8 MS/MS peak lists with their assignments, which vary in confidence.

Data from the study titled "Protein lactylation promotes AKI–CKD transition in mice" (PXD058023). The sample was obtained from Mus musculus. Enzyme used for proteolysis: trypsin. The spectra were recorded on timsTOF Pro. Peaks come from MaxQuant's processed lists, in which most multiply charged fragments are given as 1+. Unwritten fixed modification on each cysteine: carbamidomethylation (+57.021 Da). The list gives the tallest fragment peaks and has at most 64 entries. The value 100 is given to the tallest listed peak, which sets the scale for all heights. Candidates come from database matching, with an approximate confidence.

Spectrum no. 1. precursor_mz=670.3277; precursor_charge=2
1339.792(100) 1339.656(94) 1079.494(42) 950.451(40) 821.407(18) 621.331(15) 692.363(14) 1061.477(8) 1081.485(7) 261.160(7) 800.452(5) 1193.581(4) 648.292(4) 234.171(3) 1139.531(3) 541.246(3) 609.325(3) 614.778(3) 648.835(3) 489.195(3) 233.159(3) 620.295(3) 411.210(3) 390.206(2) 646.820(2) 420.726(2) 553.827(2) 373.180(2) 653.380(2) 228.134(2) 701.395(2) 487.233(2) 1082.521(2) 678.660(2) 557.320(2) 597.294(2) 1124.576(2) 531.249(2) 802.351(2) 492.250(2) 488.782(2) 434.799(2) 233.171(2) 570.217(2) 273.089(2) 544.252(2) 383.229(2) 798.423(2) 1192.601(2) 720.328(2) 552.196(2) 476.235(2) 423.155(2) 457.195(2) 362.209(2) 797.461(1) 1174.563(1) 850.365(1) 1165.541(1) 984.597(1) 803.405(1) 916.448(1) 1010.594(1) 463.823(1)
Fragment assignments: 621.331: y4; 692.363: y5 +A; 821.407: y6 +E; 411.210: y6(2+); 950.451: y7 +E; 1079.494: y8 +E; 261.160: b2 +FL; 390.206: b3 +E; 648.292: b5 +EE; 803.405: y6-H2O; 1061.477: y8-H2O; 531.249: y8-H2O(2+); 1174.563: y9-H2O; 362.209: a3; 620.295: a5
Rank 1: FLEEEAEK(hib)MK (likely); alternatively FLEEEAEKMK(hib) (long shot)
The site of the modification is ambiguous.
From protein: Plectin (Plec, Q9QXS1); Location: 2410-2419; Neutral mass: 1338.641 Da

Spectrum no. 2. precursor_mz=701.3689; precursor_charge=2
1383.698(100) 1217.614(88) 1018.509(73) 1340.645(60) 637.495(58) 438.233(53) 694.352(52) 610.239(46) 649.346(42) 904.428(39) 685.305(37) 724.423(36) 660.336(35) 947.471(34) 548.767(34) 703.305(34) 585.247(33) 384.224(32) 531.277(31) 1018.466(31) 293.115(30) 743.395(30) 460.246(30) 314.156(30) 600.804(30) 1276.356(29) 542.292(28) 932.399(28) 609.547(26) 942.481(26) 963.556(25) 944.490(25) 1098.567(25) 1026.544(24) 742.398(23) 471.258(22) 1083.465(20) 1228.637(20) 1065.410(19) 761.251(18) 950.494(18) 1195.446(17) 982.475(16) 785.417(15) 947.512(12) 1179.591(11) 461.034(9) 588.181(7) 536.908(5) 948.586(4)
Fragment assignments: 460.246: y4; 531.277: y5 +A; 660.336: y6 +E; 947.471: y8 +SK(lac); 1018.509: y9 +A; 1217.614: y11 +AQ; 384.224: b4; 542.292: b6 +AS; 742.398: b7 +K(lac); 942.481: b9 +EA; 1098.567: b11 +GV; 600.804: y11-NH3(2+); 438.233: b5-NH3; 982.475: b10-NH3
Rank 1: AIAQASK(lac)EAGVER (very likely)
Backbone bonds with an ion: 8 of 12; From protein: NADH dehydrogenase [ubiquinone] 1 alpha subcomplex subunit 9, mitochondrial (Ndufa9, Q9DC69); Location: 151-163; Neutral mass: 1400.723 Da

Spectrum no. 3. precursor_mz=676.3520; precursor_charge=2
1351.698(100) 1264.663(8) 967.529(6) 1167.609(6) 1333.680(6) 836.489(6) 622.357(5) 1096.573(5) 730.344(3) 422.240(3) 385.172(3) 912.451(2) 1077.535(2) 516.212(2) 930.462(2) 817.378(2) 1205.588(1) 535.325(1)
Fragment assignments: 422.240: y3 +FQK; 535.325: y4 +I; 622.357: y5 +S; 836.489: y6 +K(hib); 967.529: y7 +M; 1096.573: y8 +E; 1167.609: y9 +A; 1264.663: y10 +P; 385.172: b4; 516.212: b5 +M; 730.344: b6 +K(hib); 817.378: b7 +S; 930.462: b8 +I; 1077.535: b9 +F; 1205.588: b10 +Q; 912.451: b8-H2O; 1351.698: precursor
Rank 1: SPAEMK(hib)SIFQK (very likely)
Backbone bonds with an ion: 10 of 10; From protein: Protein S100-G (S100g, P97816); Location: 6-16; Neutral mass: 1350.689 Da

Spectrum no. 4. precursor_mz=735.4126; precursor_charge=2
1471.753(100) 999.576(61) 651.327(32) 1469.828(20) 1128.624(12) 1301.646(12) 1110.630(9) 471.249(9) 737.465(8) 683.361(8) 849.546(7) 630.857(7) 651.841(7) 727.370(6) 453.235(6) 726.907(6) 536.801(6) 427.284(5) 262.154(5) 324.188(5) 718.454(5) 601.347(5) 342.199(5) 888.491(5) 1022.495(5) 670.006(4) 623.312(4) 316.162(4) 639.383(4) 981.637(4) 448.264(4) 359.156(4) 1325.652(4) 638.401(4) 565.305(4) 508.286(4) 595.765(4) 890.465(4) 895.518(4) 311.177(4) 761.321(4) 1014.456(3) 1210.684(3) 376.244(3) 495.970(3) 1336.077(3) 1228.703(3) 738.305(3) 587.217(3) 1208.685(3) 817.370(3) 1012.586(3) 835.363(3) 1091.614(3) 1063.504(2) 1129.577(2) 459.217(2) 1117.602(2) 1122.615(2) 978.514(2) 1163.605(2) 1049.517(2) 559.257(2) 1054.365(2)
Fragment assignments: none
Rank 1: no confident match
Neutral mass: 1468.811 Da

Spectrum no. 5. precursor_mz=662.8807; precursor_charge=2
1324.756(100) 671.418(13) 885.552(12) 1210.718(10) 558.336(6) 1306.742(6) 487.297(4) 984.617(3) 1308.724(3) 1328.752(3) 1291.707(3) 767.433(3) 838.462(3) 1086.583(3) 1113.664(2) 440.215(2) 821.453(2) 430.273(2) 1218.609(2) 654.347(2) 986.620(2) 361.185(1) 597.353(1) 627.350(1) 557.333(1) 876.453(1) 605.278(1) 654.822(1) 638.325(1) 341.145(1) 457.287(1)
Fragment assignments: 430.273: y4; 487.297: y5 +G; 558.336: y6 +A; 671.418: y7 +L; 885.552: y8 +K(hib); 984.617: y9 +V; 1113.664: y10 +E; 557.333: y10(2+); 1210.718: y11 +P; 341.145: b3 +NPE; 440.215: b4 +V; 654.347: b5 +K(hib); 767.433: b6 +L; 838.462: b7 +A; 597.353: y11-NH3(2+); 821.453: b7-NH3; 1324.756: precursor
Rank 1: NPEVK(hib)LAGLAAR (very likely)
Backbone bonds with an ion: 8 of 11; From protein: Aminomethyltransferase, mitochondrial (Amt, Q8CFA2); Location: 250-261; Neutral mass: 1323.747 Da

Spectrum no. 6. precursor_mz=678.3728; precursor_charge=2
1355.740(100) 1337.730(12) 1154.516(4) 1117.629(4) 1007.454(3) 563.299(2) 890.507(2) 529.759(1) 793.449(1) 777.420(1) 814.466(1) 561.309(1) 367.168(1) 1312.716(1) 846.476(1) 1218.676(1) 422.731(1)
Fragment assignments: 563.299: y5; 777.420: y6 +K(hib); 890.507: y7 +L; 1117.629: y10 +GAV; 1218.676: y11 +T; 367.168: b4; 793.449: b7 +VLK(hib); 561.309: b6-H2O; 1355.740: precursor
Rank 1: HTGAVLK(hib)GPFSR (toss-up)
Neutral mass: 1354.731 Da

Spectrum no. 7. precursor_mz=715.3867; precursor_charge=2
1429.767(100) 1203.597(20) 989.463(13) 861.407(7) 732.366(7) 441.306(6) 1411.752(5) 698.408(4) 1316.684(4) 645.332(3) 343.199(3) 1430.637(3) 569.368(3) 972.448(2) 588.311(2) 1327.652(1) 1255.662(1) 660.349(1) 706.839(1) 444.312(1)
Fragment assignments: 588.311: y5; 645.332: y6 +G; 732.366: y7 +S; 861.407: y8 +E; 989.463: y9 +Q; 1203.597: y10 +K(hib); 1316.684: y11 +L; 441.306: b3 +LLK(hib); 569.368: b4 +Q; 698.408: b5 +E; 1255.662: b11; 972.448: y9-NH3; 1429.767: precursor
Rank 1: LLK(hib)QESGGDLQR (very likely)
Backbone bonds with an ion: 8 of 11; From protein: Integrin alpha-3 (Itga3, Q62470); Location: 284-295; Neutral mass: 1428.759 Da

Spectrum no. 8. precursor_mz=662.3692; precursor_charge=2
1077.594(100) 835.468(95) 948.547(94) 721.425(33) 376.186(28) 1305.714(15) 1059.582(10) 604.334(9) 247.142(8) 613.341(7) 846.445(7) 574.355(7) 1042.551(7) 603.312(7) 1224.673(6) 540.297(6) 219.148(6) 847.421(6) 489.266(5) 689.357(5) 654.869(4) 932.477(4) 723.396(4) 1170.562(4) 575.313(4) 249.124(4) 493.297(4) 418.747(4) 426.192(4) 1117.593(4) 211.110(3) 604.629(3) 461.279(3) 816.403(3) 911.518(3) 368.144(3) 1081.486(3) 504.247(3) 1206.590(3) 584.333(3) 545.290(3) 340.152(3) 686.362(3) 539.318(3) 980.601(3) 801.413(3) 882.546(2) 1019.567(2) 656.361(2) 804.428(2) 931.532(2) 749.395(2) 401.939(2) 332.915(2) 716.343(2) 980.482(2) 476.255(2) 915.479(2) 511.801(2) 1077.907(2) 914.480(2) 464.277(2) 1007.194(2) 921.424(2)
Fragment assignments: 574.355: y4; 721.425: y5 +F; 835.468: y6 +N; 948.547: y7 +L; 1077.594: y8 +E; 1224.673: y9 +F; 247.142: b2 +VF; 376.186: b3 +E; 489.266: b4 +L; 603.312: b5 +N; 931.532: y7-NH3; 1059.582: y8-H2O; 219.148: a2; 504.247: internal FELN
Rank 1: VFELNFK(hib)NVK (likely); alternatively VFELNFKNVK(hib) (long shot)
The site of the modification is ambiguous.
From protein: Dolichyl-diphosphooligosaccharide--protein glycosyltransferase subunit 2 (Rpn2, Q9DBG6); Location: 331-340; Neutral mass: 1322.724 Da